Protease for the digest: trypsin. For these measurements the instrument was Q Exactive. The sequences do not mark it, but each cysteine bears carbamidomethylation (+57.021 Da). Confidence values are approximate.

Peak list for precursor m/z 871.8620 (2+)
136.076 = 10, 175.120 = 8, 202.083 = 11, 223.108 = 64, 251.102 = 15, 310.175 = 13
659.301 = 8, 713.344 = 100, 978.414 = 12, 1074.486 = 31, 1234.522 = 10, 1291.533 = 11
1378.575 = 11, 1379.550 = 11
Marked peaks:
310.175 y2 +YK
659.301 y5 +DYA
1074.486 y10
1234.522 y11 +C
1291.533 y12 +G
1378.575 y13 +S
251.102 b2 +SY
223.108 a2
202.083 internal-NS
136.076 immonium Y
Best hit: SYNSGCGGGLMDYAYK
ID confidence: 90%
Mods: only the fixed ones | Molecular formula: C74H107N19O26S2 | Bonds covered: 7 of 15 | Neutral mass: 1741.709 Da | Residues the ladder does not order: S1-Y2, G7-M11, D12-A14, Y15-K16